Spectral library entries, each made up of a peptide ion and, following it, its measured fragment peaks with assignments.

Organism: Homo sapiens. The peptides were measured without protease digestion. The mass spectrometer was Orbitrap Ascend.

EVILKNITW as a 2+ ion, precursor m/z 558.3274
(119.049,8%);
(120.081,39%);
(129.102,10%);
(130.065,5%);
(136.076,73%);
(146.060,6%);
(159.092,18%) Imm-W;
(165.055,4%);
(166.087,24%);
(173.129,7%);
(183.113,30%);
(188.071,100%);
(199.180,22%) internal-IL-CO;
(200.139,4%) internal-NI-CO;
(201.123,78%) a2;
(205.098,40%) y1;
(211.108,10%) b2-H2O;
(227.176,8%) internal-IL;
(228.135,7%) internal-NI;
(229.118,17%) b2;
(239.114,6%);
(242.187,4%) internal-LK;
(286.104,4%);
(296.197,10%);
(306.145,31%) y2;
(324.192,8%) b3-H2O;
(329.150,15%);
(342.203,5%) b3;
(356.230,9%) internal-LKN;
(382.756,8%);
(437.276,4%) b4-H2O;
(439.264,9%);
(447.279,10%) b8-H2O++;
(457.277,11%) internal-KNIT;
(469.313,12%) internal-ILKN;
(485.273,5%);
(514.231,6%);
(524.246,6%);
(540.781,4%);
(565.370,8%) b5-H2O;
(570.364,12%);
(582.398,12%);
(637.281,5%);
(655.288,34%);
(660.352,6%);
(661.363,37%) y5;
(666.417,5%);
(679.414,18%) b6-H2O;
(683.446,13%);
(697.428,5%) b6;
(710.331,7%);
(757.434,5%) y6-NH3;
(759.337,6%);
(768.319,16%);
(774.450,44%) y6;
(786.327,45%);
(792.498,26%) b7-H2O;
(810.513,12%) b7;
(820.447,5%);
(876.529,6%);
(886.430,13%);
(887.538,36%) y7;
(893.544,11%) b8-H2O;
(911.554,13%) b8
Confidence: 99%

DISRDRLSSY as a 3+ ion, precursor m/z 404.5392
(119.049,12%);
(120.081,5%);
(123.044,5%);
(129.102,11%);
(136.076,94%) Imm-Y;
(139.003,5%);
(147.044,6%);
(165.055,27%);
(182.081,27%) y1;
(188.071,4%);
(201.124,45%) a2;
(215.176,30%);
(223.108,4%);
(251.103,3%) y2-H2O;
(257.029,4%);
(269.113,7%) y2;
(278.172,3%);
(315.122,3%);
(333.134,8%);
(333.169,4%);
(346.219,4%);
(351.145,12%);
(351.706,4%);
(369.155,5%);
(372.193,6%) b6++;
(386.131,4%);
(386.166,4%);
(386.198,4%);
(387.148,5%);
(398.895,4%);
(416.762,6%);
(463.291,4%);
(466.290,6%);
(469.245,4%);
(483.244,5%) y8-H2O++;
(498.246,4%);
(498.297,4%);
(500.763,4%);
(520.298,4%);
(548.792,4%) y9++;
(698.357,4%);
(757.396,3%);
(780.448,4%);
(798.461,3%);
(814.541,8%);
(820.426,20%);
(887.508,13%);
(915.500,16%) a8;
(925.484,9%) b8-H2O;
(926.559,12%);
(943.498,16%) b8;
(943.584,49%);
(983.490,100%) y8;
(1002.534,88%) a9;
(1002.621,9%);
(1012.517,20%) b9-H2O;
(1012.596,10%);
(1030.526,24%) b9;
(1030.606,22%);
(1048.627,93%);
(1147.665,7%);
(1165.684,31%);
(1193.668,9%);
(1211.689,66%)
Confidence: 99%